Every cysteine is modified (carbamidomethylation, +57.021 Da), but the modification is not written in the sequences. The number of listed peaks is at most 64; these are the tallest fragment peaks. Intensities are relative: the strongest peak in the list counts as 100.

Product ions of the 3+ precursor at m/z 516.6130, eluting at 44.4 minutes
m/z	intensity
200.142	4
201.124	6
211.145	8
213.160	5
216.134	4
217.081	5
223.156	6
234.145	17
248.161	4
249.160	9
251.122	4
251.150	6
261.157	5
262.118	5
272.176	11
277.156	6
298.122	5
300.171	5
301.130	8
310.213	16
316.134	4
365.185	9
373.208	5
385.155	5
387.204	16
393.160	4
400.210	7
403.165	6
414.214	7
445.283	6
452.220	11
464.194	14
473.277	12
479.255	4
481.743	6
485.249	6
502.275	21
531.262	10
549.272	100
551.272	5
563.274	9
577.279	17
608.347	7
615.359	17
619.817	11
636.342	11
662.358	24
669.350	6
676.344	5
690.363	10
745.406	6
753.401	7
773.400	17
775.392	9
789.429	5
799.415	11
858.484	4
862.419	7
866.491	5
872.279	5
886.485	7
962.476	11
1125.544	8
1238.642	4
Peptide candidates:
1) LPVLYYHIPSMSK [probable, 90%]
Modifications: none | Elemental formula: C74H114N16O18S | Theoretical neutral mass: 1546.8218 Da | Backbone bonds with an ion: 10 of 12 | Source protein: N-acetylneuraminate lyase (LOC113511988, A0A6J1WKU4) | Position in protein: 135-147 | Measured neutral mass: 1546.817 Da
Fragment assignments: b2 211.15 | internal VL 213.16 | y2-H2O 216.13 | internal HI-CO 223.16 | y2 234.15 | internal LY-CO 249.16 | internal HI 251.15 | internal LY 277.16 | internal PSM-H2O 298.12 | internal YH 301.13 | b3 310.21 | internal PSM 316.13 | y3 365.19 | y7++ 400.21 | internal PSMS 403.17 | internal YHI 414.21 | y4 452.22 | internal YYH 464.19 | internal PVLY 473.28 | y8++ 481.74 | y5-H2O 531.26 | y5 549.27 | y9++ 563.27 | internal LYYH 577.28 | y10++ 619.82 | internal PVLYY 636.34 | y6 662.36 | y11++ 669.35 | internal PVLYYH 773.40 | y7 799.42 | a7 858.48 | b7 886.49 | y8 962.48 | y9 1125.54

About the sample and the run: Sample from Galleria mellonella. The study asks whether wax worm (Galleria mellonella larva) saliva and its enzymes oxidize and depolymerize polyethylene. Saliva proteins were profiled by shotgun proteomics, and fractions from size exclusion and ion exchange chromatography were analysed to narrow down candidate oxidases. The sample: material: saliva; time: larva; medium: beeswax. Protease used: trypsin. Instrument of acquisition: Q Exactive HF.